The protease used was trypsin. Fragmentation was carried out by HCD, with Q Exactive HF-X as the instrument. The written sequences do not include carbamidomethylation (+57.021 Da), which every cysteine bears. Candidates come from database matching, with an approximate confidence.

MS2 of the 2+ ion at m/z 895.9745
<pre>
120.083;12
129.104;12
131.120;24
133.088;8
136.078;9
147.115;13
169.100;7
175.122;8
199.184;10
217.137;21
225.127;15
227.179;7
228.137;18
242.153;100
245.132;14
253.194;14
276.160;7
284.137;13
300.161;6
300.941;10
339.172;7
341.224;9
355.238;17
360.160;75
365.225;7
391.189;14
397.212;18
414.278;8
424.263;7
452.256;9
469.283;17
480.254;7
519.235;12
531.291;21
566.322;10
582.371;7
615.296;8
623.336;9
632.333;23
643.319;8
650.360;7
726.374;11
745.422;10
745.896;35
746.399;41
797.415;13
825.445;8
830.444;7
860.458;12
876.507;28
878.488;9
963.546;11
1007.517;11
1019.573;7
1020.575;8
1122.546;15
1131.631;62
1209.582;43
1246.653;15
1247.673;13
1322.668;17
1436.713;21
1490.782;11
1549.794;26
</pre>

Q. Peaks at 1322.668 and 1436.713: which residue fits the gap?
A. Gap of 114.045 observed, consistent with residue mass 114.043 for asparagine (N).

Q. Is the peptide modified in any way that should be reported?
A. No, there is none to report.

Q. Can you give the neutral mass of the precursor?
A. 1789.934 Da, from (m/z − 1.00728) × 2.

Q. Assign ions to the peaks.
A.
Imm-F 120.083
y1-H2O 129.104
y1 147.115
b2-NH3 225.127
b2 242.153
y2 276.160
int LNL 341.224
b3 355.238
y3 391.189
b4-NH3 452.256
b4 469.283
b5 582.371
y5 632.333
y6 745.422
y7 860.458
y8 1007.517
y9 1122.546
y10 1209.582
y11 1322.668
y12 1436.713
y13 1549.794

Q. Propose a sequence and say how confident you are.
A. {"IQLNLSDFDILQDEK": "99%"}